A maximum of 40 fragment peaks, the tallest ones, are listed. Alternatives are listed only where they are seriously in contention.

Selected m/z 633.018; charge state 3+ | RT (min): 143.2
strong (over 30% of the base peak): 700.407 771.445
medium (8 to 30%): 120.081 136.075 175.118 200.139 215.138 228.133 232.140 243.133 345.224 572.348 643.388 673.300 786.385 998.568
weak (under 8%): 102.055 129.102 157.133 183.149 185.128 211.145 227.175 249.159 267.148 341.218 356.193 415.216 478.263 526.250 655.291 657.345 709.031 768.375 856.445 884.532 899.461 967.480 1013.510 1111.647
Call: LEQ(+0.98)SDVLINLAGANIIGR [probable]
Matched intensity: 84% | Cleavages seen: 12 of 17 | Order not shown by the fragments: L1-E2, Q3-V6, N14-I15
Fragment assignments: E immonium at 102.055, int LA-CO at 157.133, y1 at 175.118, int LA at 185.128, int IN-CO at 200.139, a2 at 215.138, int LI at 227.175, int IN at 228.133, y2 at 232.140, b2 at 243.133, int LIN at 341.218, y3 at 345.224, int NLAG at 356.193, int SDVL at 415.216, y5 at 572.348, y6 at 643.388, b6-H2O at 655.291, b6 at 673.300, y7 at 700.407, b7-H2O at 768.375, y8 at 771.445, b7 at 786.385, y9 at 884.532, b8 at 899.461, y10 at 998.568, b9 at 1013.510, y11 at 1111.647

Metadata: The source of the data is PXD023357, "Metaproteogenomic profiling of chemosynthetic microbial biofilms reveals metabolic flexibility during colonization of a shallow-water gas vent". Sample conditions: organism: microbial mat metagenome (Epsilon- and Gammaproteobacteria); material: filamentous microbial biofilm; setting: shallow-water marine gas vent, about 3 m depth; extract: total protein, Laemmli buffer and urea, in-gel trypsin digest; method: label-free nanoLC-MS/MS, C18, Q Exactive HF, data-dependent acquisition. Proteolytic enzyme: trypsin.